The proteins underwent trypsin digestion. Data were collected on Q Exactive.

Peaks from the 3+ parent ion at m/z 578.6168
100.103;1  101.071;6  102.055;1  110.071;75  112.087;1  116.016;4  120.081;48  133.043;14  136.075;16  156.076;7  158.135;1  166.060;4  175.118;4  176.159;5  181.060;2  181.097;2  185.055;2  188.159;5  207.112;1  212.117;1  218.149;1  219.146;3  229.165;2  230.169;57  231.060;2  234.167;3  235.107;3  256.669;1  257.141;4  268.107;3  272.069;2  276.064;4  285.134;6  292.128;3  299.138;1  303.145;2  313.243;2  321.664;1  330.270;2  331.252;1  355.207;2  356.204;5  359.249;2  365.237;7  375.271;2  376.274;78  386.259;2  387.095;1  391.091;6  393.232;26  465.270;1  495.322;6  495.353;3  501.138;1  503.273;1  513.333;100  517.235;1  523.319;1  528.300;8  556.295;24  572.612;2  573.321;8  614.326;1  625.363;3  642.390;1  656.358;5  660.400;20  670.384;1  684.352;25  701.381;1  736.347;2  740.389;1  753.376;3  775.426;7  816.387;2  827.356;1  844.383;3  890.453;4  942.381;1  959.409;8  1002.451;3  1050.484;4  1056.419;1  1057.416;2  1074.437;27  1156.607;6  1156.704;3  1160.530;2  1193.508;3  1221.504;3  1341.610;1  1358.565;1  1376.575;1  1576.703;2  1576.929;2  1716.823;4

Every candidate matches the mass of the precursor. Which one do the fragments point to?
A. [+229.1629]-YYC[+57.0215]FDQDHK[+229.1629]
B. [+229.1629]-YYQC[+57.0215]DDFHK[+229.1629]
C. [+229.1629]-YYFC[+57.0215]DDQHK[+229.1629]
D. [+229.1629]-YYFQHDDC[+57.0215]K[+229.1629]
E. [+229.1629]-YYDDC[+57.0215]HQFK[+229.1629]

Option B: [+229.1629]-YYQC[+57.0215]DDFHK[+229.1629]. Per candidate, the matched b and y ions number 7 for A, 15 for B, 7 for C, 5 for D and 5 for E.

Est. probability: 99%
Peak annotations:
m/z 376.274: y1 +K[+229.1629]
m/z 513.333: y2 +H
m/z 660.400: y3 +F
m/z 775.426: y4 +D
m/z 890.453: y5 +D
m/z 1050.484: y6 +C[+57.0215]
m/z 1341.610: y8 +YQ
m/z 393.232: b1 +[+229.1629]-Y
m/z 556.295: b2 +Y
m/z 684.352: b3 +Q
m/z 844.383: b4 +C[+57.0215]
m/z 959.409: b5 +D
m/z 1074.437: b6 +D
m/z 1221.504: b7 +F
m/z 1358.565: b8 +H
m/z 359.249: y1-NH3
m/z 495.322: y2-H2O
m/z 642.390: y3-H2O
m/z 517.235: y6-NH3^2
m/z 1160.530: y7-H2O
m/z 827.356: b4-NH3
m/z 942.381: b5-NH3
m/z 1056.419: b6-H2O
m/z 1057.416: b6-NH3
m/z 365.237: a1
m/z 528.300: a2
m/z 656.358: a3
m/z 816.387: a4
m/z 1193.508: a7
m/z 572.612: parent-H2O^3
m/z 231.060: int. DD
m/z 257.141: int. FH-CO
m/z 276.064: int. C[+57.0215]D
m/z 285.134: int. FH
m/z 292.128: int. YQ
m/z 391.091: int. C[+57.0215]DD
m/z 101.071: imm(Q)
m/z 110.071: imm(H)
m/z 120.081: imm(F)
m/z 133.043: imm(C(cam))
m/z 136.075: imm(Y)
m/z 230.169: intact tag